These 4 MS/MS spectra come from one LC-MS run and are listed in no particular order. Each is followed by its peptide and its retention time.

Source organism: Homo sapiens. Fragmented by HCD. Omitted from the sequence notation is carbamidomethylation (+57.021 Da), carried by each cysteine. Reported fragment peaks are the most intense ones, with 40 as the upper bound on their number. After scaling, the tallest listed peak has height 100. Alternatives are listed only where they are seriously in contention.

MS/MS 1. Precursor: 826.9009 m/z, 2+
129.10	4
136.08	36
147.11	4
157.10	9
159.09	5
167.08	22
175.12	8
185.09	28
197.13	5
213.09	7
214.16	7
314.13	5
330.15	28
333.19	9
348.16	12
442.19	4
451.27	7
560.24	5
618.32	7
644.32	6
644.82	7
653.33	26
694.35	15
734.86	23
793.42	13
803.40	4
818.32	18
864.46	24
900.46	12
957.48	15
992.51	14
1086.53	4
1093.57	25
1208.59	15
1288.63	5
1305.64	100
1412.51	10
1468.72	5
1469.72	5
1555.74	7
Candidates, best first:
- PSYPDTQAVNEYLR (0.99)
Peak identities: 136.08 = imm. Y | 157.10 = a2 | 167.08 = b2-H2O | 175.12 = y1 | 185.09 = b2 | 213.09 = PD internal | 314.13 = PDT internal | 330.15 = b3-H2O | 348.16 = b3 | 442.19 = PDTQ internal | 451.27 = y3 | 560.24 = b5 | 644.32 = y11-H2O^2+ | 644.82 = y11-H2O^2+ isotope | 653.33 = y11^2+ | 694.35 = y5 | 734.86 = y12^2+ | 793.42 = y6 | 864.46 = y7 | 992.51 = y8 | 1093.57 = y9 | 1208.59 = y10 | 1305.64 = y11 | 1468.72 = y12 | 1469.72 = y12 isotope | 1555.74 = y13
Recorded at 45.7 min

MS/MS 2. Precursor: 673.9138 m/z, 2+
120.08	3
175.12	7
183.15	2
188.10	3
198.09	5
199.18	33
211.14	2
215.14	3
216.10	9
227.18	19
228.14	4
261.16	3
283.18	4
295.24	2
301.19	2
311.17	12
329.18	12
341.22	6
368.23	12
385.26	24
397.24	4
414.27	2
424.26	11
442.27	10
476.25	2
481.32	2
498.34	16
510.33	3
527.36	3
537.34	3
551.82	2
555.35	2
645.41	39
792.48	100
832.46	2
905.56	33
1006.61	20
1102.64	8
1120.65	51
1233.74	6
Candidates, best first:
- ILNTLFFLPIR (0.99)
Peak identities: 120.08 = imm. F | 175.12 = y1 | 183.15 = LP-CO internal | 188.10 = NT-CO internal | 198.09 = NT-H2O internal | 199.18 = a2 | 211.14 = LP internal | 215.14 = TL internal | 216.10 = NT internal | 227.18 = b2 | 228.14 = LN internal | 261.16 = LF internal | 311.17 = LNT-H2O internal | 329.18 = LNT internal | 341.22 = b3 | 368.23 = y3-NH3 | 385.26 = y3 | 414.27 = a4 | 424.26 = b4-H2O | 442.27 = b4 | 481.32 = y4-NH3 | 498.34 = y4 | 527.36 = a5 | 537.34 = b5-H2O | 551.82 = y9-H2O^2+ | 555.35 = b5 | 645.41 = y5 | 792.48 = y6 | 832.46 = b7-NH3 | 905.56 = y7 | 1006.61 = y8 | 1102.64 = y9-H2O | 1120.65 = y9 | 1233.74 = y10
Recorded at 59.9 min

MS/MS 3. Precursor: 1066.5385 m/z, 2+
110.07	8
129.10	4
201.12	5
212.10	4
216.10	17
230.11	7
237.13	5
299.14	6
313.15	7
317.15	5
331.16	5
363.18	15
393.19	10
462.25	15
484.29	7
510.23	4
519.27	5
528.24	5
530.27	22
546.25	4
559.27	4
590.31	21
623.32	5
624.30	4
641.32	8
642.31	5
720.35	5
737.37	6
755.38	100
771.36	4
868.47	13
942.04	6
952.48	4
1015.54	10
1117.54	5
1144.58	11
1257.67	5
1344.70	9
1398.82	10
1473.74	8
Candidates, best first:
- SQTQTLESLEFIPQHVGAF (0.99)
Peak identities: 110.07 = imm. H | 201.12 = SL internal | 212.10 = QT-H2O internal | 216.10 = b2 | 230.11 = QT internal | 237.13 = HV internal | 299.14 = b3-H2O | 313.15 = TQT-H2O internal | 317.15 = b3 | 331.16 = TQT internal | 363.18 = PQH internal | 462.25 = PQHV internal | 519.27 = PQHVG internal | 528.24 = b5-H2O | 530.27 = y5 | 546.25 = b5 | 590.31 = PQHVGA internal | 641.32 = b6-H2O | 642.31 = b6-NH3 | 737.37 = y13^2+ | 755.38 = y7 | 868.47 = y8 | 1015.54 = y9 | 1117.54 = b10 | 1144.58 = y10 | 1257.67 = y11 | 1344.70 = y12 | 1473.74 = y13
Recorded at 56.6 min

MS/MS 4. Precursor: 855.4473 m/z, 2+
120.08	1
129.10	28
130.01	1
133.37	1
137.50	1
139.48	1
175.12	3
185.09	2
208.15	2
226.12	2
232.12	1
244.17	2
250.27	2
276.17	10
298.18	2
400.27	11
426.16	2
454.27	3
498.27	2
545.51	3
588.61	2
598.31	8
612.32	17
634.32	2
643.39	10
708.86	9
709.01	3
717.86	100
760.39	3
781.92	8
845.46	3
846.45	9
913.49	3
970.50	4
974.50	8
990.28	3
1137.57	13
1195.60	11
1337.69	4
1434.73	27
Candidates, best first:
- FKPSLYESDKDRPK (0.99)
Peak identities: 120.08 = imm. F | 129.10 = y1-H2O | 185.09 = PS internal | 244.17 = y2 | 276.17 = b2 | 298.18 = PSL internal | 400.27 = y3 | 498.27 = y4-NH3 | 598.31 = b10^2+ | 643.39 = y5 | 708.86 = y12-H2O^2+ | 717.86 = y12^2+ | 781.92 = y13^2+ | 845.46 = y7 | 846.45 = precursor-H2O^2+ | 974.50 = y8 | 1137.57 = y9 | 1195.60 = b10 | 1337.69 = y11 | 1434.73 = y12
Recorded at 30.1 min